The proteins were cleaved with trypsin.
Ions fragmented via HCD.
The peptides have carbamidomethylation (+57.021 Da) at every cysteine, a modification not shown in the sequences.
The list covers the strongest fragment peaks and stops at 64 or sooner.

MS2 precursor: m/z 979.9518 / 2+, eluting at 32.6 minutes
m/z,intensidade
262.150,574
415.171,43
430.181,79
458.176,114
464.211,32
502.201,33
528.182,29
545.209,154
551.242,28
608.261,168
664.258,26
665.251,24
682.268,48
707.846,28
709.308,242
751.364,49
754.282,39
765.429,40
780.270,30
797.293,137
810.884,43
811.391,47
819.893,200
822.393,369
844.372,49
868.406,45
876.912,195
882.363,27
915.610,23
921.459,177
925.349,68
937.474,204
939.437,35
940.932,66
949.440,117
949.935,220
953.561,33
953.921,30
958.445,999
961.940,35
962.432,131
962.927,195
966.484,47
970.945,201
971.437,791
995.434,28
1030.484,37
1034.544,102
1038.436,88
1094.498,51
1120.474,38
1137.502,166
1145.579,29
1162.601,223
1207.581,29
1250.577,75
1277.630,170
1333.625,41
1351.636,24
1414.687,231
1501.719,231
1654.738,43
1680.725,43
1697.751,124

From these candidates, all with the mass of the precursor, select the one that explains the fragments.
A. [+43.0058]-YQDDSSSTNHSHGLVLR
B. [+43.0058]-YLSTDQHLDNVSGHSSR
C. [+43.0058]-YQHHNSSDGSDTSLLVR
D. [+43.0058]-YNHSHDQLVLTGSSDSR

D ([+43.0058]-YNHSHDQLVLTGSSDSR).

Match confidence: 0.99
Identified fragments:
262.15 → y2
464.21 → y4
551.24 → y5
608.26 → y6
709.31 → y7
822.39 → y8
921.46 → y9
1034.54 → y10
1162.60 → y11
1277.63 → y12
1414.69 → y13
707.85 → y13++
1501.72 → y14
751.36 → y14++
819.89 → y15++
876.91 → y16++
458.18 → b3
545.21 → b4
682.27 → b5
797.29 → b6
925.35 → b7
1038.44 → b8
1137.50 → b9
1250.58 → b10
1351.64 → b11
1697.75 → b15
1145.58 → y11-NH3
810.88 → y15-H2O++
868.41 → y16-NH3++
528.18 → b4-NH3
664.26 → b5-H2O
780.27 → b6-NH3
1120.47 → b9-NH3
1333.63 → b11-H2O
1680.73 → b15-NH3
430.18 → a3
970.95 → p-H2O++
971.44 → p-NH3++
811.39 → y15-H2O++ M+1